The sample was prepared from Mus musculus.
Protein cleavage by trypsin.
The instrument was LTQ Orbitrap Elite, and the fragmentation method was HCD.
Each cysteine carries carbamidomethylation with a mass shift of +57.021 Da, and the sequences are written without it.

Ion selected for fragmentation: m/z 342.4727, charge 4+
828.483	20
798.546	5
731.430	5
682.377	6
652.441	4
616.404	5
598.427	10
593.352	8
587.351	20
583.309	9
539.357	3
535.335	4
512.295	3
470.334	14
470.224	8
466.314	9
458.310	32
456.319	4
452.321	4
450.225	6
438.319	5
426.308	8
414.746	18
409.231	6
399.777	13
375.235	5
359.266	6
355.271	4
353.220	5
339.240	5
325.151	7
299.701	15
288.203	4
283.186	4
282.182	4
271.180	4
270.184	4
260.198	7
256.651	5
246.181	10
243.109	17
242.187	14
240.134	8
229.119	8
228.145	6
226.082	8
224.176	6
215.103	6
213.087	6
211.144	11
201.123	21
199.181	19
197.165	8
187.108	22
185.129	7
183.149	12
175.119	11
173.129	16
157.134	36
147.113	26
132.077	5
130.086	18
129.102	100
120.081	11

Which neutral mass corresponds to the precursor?
Multiplying (m/z − 1.00728) by 4 gives a neutral mass of 1365.862 Da.

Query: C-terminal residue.
K, that is, lysine.

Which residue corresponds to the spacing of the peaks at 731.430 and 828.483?
Measured gap 97.053 versus residue mass 97.053: a match to proline (P).

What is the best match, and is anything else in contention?
LAIKLPDEKIVK
Match confidence: 0.99
Other possibilities: none

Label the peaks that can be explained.
y1-H2O (129.102), y1-NH3 (130.086), y1 (147.113), a2 (157.134), b2 (185.129), y2 (246.181), y5-H2O(2+) (299.701), int. IKL (355.271), y3 (359.266), y7(2+) (414.746), b4 (426.308), int. PDEK (470.224), y4-NH3 (470.334), y9(2+) (535.335), int. PDEKI (583.309), y5 (616.404), int. PDEKIV (682.377), y6 (731.430), y7 (828.483)
Apparently also in the isolation window: KLPIQEFHLSR (4+), giving y1 (175.119), b2 (242.187), b3 (339.240), y3 (375.235), b4 (452.321), y4 (512.295)